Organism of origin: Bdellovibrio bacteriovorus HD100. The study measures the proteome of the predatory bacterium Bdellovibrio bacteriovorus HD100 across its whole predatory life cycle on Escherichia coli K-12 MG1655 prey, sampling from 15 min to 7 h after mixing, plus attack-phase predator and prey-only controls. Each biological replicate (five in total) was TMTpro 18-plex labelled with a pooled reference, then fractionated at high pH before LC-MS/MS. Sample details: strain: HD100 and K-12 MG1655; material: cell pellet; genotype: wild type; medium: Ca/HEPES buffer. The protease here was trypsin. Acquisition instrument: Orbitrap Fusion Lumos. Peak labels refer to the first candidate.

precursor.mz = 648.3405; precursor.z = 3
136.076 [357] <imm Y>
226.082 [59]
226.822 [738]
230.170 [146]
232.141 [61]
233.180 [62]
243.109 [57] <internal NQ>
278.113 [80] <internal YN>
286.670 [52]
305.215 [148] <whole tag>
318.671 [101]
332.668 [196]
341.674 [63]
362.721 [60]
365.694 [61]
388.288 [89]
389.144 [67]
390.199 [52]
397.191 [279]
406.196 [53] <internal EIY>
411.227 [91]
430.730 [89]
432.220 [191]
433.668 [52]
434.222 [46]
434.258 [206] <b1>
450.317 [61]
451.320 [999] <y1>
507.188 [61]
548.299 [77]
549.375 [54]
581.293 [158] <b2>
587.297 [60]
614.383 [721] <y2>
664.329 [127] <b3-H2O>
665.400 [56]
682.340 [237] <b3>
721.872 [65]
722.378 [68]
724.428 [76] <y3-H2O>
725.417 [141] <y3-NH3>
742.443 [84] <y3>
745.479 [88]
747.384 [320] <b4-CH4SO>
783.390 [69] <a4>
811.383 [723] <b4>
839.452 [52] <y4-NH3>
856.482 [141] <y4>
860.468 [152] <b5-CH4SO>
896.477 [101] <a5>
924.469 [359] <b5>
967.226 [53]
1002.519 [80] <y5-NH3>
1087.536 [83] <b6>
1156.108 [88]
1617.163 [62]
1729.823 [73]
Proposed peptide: (+304.21)-EM(+15.99)TEIYNQYK(+304.21)
Confidence: confident, 99%
PTMs: a TMTpro tag on the N-terminus, oxidation on M2 and a TMTpro tag on K10; Chemical formula: C74[13C]14H137N15[15N]4O27S; Calculated mass: 1942.0003 Da; Error: -0.3 ppm; Cleavages seen: 9 of 9; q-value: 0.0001; From protein: Phospholipase D family protein (Bd1516, Q6MMV7); Organism: Bdellovibrio bacteriovorus; Neutral mass: 1942.000 Da